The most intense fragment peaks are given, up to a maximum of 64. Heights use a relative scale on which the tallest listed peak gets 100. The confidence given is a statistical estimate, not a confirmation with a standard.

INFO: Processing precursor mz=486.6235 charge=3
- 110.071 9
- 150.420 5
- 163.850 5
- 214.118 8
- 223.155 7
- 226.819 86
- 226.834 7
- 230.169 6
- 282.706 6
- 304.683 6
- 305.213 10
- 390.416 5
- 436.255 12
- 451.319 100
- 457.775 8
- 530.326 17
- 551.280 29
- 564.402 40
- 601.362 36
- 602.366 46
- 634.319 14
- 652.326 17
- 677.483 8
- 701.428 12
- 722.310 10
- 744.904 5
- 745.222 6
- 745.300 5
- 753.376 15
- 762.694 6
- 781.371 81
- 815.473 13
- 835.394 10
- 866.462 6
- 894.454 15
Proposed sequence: (tmtpro)-MDTELLK(tmtpro) (prob. 99%)
Modifications: a TMTpro tag on the N-terminus and a TMTpro tag on K7 | Elemental formula: C52[13C]14H114N10[15N]4O19S | Precursor error: +2.1 ppm | Matched intensity: 52% | Precursor neutral mass: 1456.849 Da | Residues the ladder does not order: none
Labelled peaks: y2²⁺ 282.706, whole tag 305.213, b1 436.255, y1 451.319, b2 551.280, y2 564.402, b3-H2O 634.319, b3 652.326, y3 677.483, a4 753.376, b4 781.371, a5 866.462, b5 894.454

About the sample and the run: The digestion used trypsin. Analysis was carried out on Orbitrap Fusion Lumos.